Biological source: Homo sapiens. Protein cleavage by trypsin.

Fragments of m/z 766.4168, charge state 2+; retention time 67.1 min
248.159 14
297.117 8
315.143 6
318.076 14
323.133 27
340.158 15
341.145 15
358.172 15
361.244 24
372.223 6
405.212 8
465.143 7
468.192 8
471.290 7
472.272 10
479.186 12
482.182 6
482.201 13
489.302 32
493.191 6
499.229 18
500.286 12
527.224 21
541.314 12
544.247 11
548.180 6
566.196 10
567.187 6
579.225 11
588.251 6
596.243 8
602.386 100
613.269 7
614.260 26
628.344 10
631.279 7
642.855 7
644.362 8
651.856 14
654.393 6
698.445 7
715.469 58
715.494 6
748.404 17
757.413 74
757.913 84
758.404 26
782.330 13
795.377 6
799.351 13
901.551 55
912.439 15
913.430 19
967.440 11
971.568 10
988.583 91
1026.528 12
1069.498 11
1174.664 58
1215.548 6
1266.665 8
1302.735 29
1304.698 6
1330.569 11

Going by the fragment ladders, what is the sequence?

Precursor m/z = 766.4168, charge = 2+, neutral mass = 1530.819 Da.

y series (read from the C-terminus; start 19.018, water plus a proton):
y2 248.159: +229.141 = possibly K + T
y3 361.244: +113.085 = L/I
y4 489.302: +128.058 = Q
y5 602.386: +113.084 = L/I
y6 715.469: +113.083 = L/I
y7 901.551: +186.082 = W
y8 988.583: +87.032 = S
y9 1174.664: +186.081 = W
y10 1302.735: +128.071 = Q
Gap between the last y ion and the whole peptide (MH+): 229.09 = possibly Q + T

b series, read from the N-terminus, beginning at a proton (1.007):
b(n) 358.172: +357.165 = an open gap
b(n) 544.247: +186.075 = W
b(n) 631.279: +87.032 = S

These steps get as far as [229.09 Da]QWSWLLQL[229.141 Da], leaving the gaps open. Read L as L or I.

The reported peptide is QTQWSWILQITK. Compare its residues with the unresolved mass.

229.09 = QT (calculated 229.106)
229.141 = TK (calculated 229.143)
Its calculated mass is 1530.819 Da, and the precursor gives 1530.819.

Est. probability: 0.99
Explained peaks: 248.159 = y2 | 315.143 = int. QW | 340.158 = b3-H2O | 341.145 = b3-NH3 | 358.172 = b3 | 361.244 = y3 | 471.290 = y4-H2O | 472.272 = y4-NH3 | 489.302 = y4 | 500.286 = int. SWIL | 527.224 = b4-NH3 | 541.314 = int. WILQ | 544.247 = b4 | 588.251 = int. QWSW | 602.386 = y5 | 613.269 = b5-H2O | 614.260 = b5-NH3 | 631.279 = b5 | 642.855 = y10-H2O++ | 651.856 = y10++ | 698.445 = y6-NH3 | 715.469 = y6 | 757.413 = parent-H2O++ | 757.913 = parent-NH3++ | 799.351 = b6-H2O | 901.551 = y7 | 912.439 = b7-H2O | 913.430 = b7-NH3 | 971.568 = y8-NH3 | 988.583 = y8 | 1174.664 = y9 | 1266.665 = b10-H2O | 1302.735 = y10